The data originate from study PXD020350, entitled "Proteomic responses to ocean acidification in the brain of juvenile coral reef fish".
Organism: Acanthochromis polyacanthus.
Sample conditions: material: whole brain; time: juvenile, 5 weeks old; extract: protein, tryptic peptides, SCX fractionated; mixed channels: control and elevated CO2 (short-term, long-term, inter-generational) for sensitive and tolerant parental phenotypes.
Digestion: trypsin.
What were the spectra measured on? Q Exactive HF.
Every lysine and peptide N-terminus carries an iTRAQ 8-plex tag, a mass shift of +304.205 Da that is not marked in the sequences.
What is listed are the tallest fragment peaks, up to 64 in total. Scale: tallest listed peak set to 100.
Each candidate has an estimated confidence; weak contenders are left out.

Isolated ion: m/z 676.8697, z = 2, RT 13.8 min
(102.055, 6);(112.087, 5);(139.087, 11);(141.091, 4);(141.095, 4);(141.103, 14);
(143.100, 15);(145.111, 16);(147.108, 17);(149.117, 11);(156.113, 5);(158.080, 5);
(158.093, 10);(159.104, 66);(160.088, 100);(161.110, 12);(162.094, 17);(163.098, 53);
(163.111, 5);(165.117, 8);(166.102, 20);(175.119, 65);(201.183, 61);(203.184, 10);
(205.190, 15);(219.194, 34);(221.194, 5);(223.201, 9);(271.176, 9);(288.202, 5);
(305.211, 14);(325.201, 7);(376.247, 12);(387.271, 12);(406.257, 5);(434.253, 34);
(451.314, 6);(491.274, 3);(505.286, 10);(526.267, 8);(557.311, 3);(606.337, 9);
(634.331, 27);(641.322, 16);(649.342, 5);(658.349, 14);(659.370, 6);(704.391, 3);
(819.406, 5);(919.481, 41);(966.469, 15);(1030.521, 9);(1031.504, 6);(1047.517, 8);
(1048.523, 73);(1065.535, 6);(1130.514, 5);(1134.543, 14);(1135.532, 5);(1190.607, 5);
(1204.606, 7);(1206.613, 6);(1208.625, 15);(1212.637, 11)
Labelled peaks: 175.119 -> y1; 919.481 -> y9; 434.253 -> b1; 966.469 -> b7; 305.211 -> whole tag; 387.271 -> y3; 158.093 -> y1-NH3; 271.176 -> y2-NH3; 1047.517 -> b8-H2O; 102.055 -> imm(E); 1065.535 -> b8; 406.257 -> a1; 819.406 -> b6-H2O; 112.087 -> imm(R-NH3); 649.342 -> b4; 288.202 -> y2; 491.274 -> b2; 704.391 -> y6
Hits:
1. EGSASTEVLR, 99%
PTMs: only the fixed ones | Elemental formula: C49[13C]7H97N16[15N]O21 | Explained intensity: 24% | Cleavages seen: 6 of 9 | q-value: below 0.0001 | Organism: Acanthochromis polyacanthus | Residues the ladder does not order: S3-A4, S5-E7